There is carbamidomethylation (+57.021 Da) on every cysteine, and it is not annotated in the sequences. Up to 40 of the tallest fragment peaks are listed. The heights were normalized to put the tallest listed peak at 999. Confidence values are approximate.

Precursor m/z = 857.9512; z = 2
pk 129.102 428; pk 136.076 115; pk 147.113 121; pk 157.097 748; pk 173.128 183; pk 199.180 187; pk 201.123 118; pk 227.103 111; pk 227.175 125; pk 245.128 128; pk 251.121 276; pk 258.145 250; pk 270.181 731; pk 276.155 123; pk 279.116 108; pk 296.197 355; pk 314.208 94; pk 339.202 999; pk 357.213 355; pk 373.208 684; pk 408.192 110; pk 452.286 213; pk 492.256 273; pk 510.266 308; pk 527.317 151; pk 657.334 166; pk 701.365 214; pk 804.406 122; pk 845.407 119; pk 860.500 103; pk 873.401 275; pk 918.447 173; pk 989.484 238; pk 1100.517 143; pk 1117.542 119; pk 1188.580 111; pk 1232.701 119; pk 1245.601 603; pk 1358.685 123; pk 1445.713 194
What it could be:
#1 [+43.0058]-LLSLGAQANFFHPEK [0.99]
Error: +2.3 ppm
Intensity explained: 81%
Bonds covered: 14 of 14
Measured neutral mass: 1713.888 Da
Labelled peaks: {"a1": 129.102, "y1": 147.113, "b1": 157.097, "int. LS-CO": 173.128, "int. LS": 201.123, "int. PE": 227.103, "y2-H2O": 258.145, "b2": 270.181, "y2": 276.155, "int. LSL-H2O": 296.197, "int. LSL": 314.208, "b3-H2O": 339.202, "b3": 357.213, "y3": 373.208, "b4-H2O": 452.286, "y4-H2O": 492.256, "y4": 510.266, "b5": 527.317, "y5": 657.334, "y6": 804.406, "y7": 918.447, "y8": 989.484, "y9-NH3": 1100.517, "y9": 1117.542, "y10": 1188.580, "y11": 1245.601, "y12": 1358.685, "y13": 1445.713}

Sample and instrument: Organism of origin: Homo sapiens. Sample details: clinical group: histologically normal; time: adult; material: monocytes; extract: basic reversed-phase peptide fractionation; method: basic reversed-phase fractionation, LTQ Orbitrap Elite; fraction: 05. Enzyme: trypsin. For these spectra the fragmentation method was HCD.